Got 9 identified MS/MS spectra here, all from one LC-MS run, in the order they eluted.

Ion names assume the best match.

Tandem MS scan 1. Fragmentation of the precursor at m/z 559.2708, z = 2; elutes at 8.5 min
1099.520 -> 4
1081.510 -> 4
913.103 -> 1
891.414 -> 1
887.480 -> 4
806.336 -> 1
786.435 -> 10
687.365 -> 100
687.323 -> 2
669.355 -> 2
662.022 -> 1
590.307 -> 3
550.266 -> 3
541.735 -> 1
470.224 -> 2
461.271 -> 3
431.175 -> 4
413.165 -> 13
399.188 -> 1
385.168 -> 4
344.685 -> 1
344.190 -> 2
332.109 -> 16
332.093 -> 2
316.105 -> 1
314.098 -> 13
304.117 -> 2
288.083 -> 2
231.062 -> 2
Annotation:
231.062: b2
304.117: a3
314.098: b3-H2O
332.109: b3
344.190: y7^2
399.188: PETA internal
413.165: b4-H2O
431.175: b4
461.271: y5
470.224: PETAA internal
550.266: p-H2O^2
590.307: y6
669.355: y7-H2O
687.365: y7
786.435: y8
887.480: y9
Candidate: DDTVPETAAAK
Match probability: 0.99
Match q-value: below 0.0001
Organism: Akkermansia muciniphila
Order taken from the database: T7-K11

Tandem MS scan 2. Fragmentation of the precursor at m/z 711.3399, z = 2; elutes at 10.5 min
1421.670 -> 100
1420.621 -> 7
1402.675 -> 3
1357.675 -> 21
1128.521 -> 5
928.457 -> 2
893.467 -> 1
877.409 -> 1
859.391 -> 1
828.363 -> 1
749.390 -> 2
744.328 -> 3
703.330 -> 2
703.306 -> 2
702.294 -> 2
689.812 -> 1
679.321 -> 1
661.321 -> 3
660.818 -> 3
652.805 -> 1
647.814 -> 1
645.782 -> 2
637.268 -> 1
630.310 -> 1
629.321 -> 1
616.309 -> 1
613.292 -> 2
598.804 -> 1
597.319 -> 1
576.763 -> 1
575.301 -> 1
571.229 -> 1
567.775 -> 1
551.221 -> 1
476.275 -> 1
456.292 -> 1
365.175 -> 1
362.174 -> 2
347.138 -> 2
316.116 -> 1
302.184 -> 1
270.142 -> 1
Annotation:
270.142: b3
365.175: y3
567.775: y11-H2O^2
576.763: y11^2
660.818: y13^2
661.321: y6-NH3
744.328: b8
749.390: y7
928.457: b10
1128.521: b12
1421.670: p
Candidate: TPAQM[Oxidation]GAALAEAM[Oxidation]K
Match probability: 0.90
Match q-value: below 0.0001
Organism: Akkermansia muciniphila
Order taken from the database: P2-A3, Q4-A7, L9-A10, M13-K14

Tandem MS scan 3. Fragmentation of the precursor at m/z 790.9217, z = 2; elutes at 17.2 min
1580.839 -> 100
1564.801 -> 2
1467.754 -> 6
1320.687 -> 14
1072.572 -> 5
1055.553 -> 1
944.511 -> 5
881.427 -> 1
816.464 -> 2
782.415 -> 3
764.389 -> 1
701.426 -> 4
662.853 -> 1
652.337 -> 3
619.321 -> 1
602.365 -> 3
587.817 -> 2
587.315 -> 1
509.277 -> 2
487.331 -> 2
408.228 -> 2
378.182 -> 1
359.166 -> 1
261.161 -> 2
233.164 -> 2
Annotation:
233.164: a2
261.161: b2
408.228: b3
487.331: y4
509.277: b4
587.315: y10^2
602.365: y5
619.321: b5-H2O
652.337: y11-NH3^2
701.426: y6
782.415: p-NH3^2
816.464: y7
944.511: y8
1055.553: y9-NH3
1072.572: y9
1320.687: y11
1467.754: y12
1580.839: p
Candidate: IFFTQQDVDALKR
Match probability: 0.99
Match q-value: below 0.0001
Organism: Akkermansia muciniphila
Order taken from the database: A10-R13

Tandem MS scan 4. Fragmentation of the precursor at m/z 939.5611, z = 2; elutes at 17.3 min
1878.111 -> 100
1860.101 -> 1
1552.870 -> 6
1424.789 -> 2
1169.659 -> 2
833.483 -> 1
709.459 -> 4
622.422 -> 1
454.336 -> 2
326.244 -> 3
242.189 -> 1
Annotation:
326.244: b3
454.336: b4
622.422: b6
709.459: b7
833.483: y17^2
1169.659: y12
1424.789: y15
1552.870: y16
1878.111: p
Candidate: VLLKPASPGTGLIAGNTIR
Match probability: 0.90
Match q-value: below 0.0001
Organism: Akkermansia muciniphila
Order taken from the database: V1-L2, P5-A6, P8-R19

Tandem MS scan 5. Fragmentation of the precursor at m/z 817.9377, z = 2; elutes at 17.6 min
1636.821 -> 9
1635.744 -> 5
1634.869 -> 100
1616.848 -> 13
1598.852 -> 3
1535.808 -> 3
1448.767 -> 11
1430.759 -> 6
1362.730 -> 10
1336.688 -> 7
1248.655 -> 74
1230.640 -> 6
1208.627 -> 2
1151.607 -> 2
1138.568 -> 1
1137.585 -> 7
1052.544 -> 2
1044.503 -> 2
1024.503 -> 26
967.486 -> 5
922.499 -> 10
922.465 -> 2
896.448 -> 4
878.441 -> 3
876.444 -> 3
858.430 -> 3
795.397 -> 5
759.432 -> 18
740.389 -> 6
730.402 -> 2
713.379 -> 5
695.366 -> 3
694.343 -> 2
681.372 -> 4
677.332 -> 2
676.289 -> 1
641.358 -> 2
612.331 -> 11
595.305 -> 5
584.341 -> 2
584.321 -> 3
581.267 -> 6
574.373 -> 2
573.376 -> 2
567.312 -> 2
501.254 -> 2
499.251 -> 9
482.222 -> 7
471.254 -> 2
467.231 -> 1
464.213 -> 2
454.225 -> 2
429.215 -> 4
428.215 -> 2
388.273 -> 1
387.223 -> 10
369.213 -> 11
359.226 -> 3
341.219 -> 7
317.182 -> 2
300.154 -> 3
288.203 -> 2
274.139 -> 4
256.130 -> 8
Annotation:
256.130: b3-H2O
274.139: b3
288.203: y2
359.226: a4
369.213: b4-H2O
387.223: b4
567.312: b6-H2O
573.376: y5
676.289: PTQYGE internal
681.372: y12^2
695.366: b7-H2O
713.379: b7
759.432: y7
858.430: b8-H2O
876.444: b8
922.499: y8
1044.503: b10-H2O
1151.607: y10
1230.640: y11-H2O
1248.655: y11
1430.759: y13-H2O
1448.767: y13
1535.808: y14
1634.869: p
Candidate: VSSLPTQYGESVVLR
Match probability: 0.99
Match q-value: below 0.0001
Organism: Akkermansia muciniphila
Order taken from the database: T6-Q7, G9-E10, S11-V13, L14-R15
Further peaks fit a co-eluting peptide: GELQAIGATTLNEYR/2 at m/z 818.42, with b3 300.154, b4 428.215, b5 499.251, y4 581.267, b6 612.331, b8 740.389, y6 795.397, y7 896.448, y8 967.486, y9 1024.503, y10 1137.585, y11 1208.627, y12 1336.688

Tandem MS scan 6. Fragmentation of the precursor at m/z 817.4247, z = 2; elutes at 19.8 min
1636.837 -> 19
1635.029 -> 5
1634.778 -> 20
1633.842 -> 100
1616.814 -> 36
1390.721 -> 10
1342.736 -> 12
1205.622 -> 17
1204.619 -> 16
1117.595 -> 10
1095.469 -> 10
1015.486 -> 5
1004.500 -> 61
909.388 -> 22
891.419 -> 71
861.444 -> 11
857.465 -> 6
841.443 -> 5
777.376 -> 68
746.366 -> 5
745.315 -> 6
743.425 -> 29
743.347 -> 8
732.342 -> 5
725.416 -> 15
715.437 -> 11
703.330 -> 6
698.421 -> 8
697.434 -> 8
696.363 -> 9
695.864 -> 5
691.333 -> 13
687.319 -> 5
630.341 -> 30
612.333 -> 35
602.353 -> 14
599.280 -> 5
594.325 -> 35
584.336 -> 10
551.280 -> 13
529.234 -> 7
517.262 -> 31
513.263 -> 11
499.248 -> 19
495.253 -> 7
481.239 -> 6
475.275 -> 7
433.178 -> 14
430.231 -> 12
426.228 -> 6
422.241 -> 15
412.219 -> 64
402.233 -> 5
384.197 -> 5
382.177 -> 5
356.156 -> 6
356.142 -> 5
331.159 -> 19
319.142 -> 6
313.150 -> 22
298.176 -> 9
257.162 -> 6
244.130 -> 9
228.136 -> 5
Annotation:
228.136: IN internal
244.130: b3
257.162: y2-H2O
313.150: b4-H2O
331.159: b4
356.142: PEE internal
402.233: a5
412.219: b5-H2O
422.241: y3
430.231: b5
499.248: b6-H2O
517.262: b6
551.280: y4
602.353: a7
612.333: b7-H2O
630.341: b7
695.864: y12^2
715.437: a8
725.416: b8-H2O
743.425: b8
777.376: y6
857.465: b9
891.419: y7
1004.500: y8
1117.595: y9
1204.619: y10
1205.622: y10 M+1
1390.721: y12
1633.842: p
Candidate: SGVSVSIINPEEFQK
Match probability: 0.99
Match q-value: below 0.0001
Organism: Akkermansia muciniphila
Order taken from the database: S1-V3, P10-E11, F13-K15

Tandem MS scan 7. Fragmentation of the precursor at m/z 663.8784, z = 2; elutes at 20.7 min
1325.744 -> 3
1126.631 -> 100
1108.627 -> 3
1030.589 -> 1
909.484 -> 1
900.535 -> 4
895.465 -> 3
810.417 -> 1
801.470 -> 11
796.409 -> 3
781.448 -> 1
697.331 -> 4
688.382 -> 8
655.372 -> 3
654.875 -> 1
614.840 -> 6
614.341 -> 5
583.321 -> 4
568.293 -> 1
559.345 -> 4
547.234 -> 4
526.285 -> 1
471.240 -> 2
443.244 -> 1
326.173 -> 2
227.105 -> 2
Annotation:
471.240: EVLE internal
526.285: b5
559.345: y5
568.293: PEVLE internal
614.341: y11^2
614.840: y11^2 M+1
654.875: p-H2O^2
688.382: y6
801.470: y7
900.535: y8
1108.627: y10-H2O
1126.631: y10
Candidate: VTPEVLEEVIAK
Match probability: 0.99
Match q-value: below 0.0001
Organism: Akkermansia muciniphila
Order taken from the database: P3-E4, E8-K12

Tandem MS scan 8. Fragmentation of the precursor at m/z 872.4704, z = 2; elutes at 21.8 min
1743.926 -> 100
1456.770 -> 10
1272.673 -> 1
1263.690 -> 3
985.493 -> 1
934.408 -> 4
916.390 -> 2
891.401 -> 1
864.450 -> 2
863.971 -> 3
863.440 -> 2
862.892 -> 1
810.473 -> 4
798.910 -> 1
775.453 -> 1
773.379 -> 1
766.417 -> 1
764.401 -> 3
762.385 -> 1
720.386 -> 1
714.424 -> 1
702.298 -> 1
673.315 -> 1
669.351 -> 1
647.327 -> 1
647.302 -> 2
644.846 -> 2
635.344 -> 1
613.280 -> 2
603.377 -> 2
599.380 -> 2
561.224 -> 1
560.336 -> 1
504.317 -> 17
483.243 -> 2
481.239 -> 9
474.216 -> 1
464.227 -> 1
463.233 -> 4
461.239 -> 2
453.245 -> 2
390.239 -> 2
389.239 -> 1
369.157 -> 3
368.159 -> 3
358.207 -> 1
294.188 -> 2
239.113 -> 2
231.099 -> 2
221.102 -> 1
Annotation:
221.102: b2-H2O
239.113: b2
368.159: b3
390.239: y3-NH3
453.245: a4
463.233: b4-H2O
481.239: b4
504.317: y4
603.377: y5
669.351: b12^2
863.971: p-NH3^2
1263.690: y11
1743.926: p
Candidate: HTEIPESLYAVPIFK
Match probability: 0.90
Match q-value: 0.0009
Organism: Akkermansia muciniphila
Order taken from the database: H1-T2, P5-A10, I13-K15

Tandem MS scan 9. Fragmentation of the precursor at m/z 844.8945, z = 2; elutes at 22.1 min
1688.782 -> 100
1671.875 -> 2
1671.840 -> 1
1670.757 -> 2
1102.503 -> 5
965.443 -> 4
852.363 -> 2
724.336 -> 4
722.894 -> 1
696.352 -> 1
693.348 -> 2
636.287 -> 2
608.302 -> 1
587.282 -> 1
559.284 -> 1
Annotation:
559.284: a6
587.282: b6
608.302: y10^2
636.287: y5
693.348: y12^2
724.336: b7
852.363: y7
965.443: y8
1102.503: y9
1688.782: p
Candidate: GMDGLLHITDMSWGR
Match probability: 0.90
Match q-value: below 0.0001
Organism: Akkermansia muciniphila
Order taken from the database: G1-D3, G4-L5, T9-D10, M11-R15

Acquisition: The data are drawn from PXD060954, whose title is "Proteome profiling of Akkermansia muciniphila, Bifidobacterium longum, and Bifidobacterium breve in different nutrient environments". Origin (species): Akkermansia muciniphila ATCC BAA-835. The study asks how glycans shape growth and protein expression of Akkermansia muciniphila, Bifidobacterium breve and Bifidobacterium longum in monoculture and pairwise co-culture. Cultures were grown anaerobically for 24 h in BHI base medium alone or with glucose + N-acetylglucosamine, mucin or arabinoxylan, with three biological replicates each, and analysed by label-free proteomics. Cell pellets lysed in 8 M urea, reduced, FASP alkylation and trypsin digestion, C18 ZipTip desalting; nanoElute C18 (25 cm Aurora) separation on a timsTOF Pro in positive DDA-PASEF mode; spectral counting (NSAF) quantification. Recorded for this sample: strain: ATCC BAA-835; treatment: monoculture; medium: BHI base medium; material: cell pellet; time: 24 h. Digestion protease: trypsin. Tandem mass spectra were obtained on timsTOF Pro.